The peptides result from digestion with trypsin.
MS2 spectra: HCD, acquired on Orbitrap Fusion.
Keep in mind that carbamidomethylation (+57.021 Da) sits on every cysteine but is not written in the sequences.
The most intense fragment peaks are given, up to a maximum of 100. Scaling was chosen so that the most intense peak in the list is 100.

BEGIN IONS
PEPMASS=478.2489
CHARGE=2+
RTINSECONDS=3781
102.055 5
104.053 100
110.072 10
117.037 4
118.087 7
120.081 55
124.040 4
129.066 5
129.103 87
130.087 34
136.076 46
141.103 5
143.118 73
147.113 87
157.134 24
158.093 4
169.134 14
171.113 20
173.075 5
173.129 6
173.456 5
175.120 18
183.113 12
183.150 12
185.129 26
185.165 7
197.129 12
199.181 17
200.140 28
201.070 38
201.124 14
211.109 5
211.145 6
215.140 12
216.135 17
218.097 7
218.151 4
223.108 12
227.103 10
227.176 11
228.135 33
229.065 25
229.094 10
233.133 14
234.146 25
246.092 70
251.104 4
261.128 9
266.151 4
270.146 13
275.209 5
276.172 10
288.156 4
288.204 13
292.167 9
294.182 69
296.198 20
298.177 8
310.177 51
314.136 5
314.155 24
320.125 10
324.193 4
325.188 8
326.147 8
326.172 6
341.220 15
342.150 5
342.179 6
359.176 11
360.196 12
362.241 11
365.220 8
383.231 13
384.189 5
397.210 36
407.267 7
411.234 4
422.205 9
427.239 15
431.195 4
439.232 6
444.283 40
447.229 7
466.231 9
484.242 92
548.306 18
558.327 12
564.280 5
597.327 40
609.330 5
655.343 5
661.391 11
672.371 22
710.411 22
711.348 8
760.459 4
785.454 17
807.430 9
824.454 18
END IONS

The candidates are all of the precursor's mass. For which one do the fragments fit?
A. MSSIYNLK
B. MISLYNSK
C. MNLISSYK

Result: C, MNLISSYK.

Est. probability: 0.99
Peak assignments:
Imm-M: 104.053
y1-H2O: 129.103
y1-NH3: 130.087
Imm-Y: 136.076
y1: 147.113
a2: 218.097
b2-NH3: 229.065
b2: 246.092
ISS-H2O internal: 270.146
ISS internal: 288.156
y2-H2O: 292.167
y2: 310.177
NLI internal: 341.220
b3-NH3: 342.150
b3: 359.176
y3: 397.210
y4-H2O: 466.231
y4: 484.242
y5: 597.327
y6: 710.411
y7-NH3: 807.430
y7: 824.454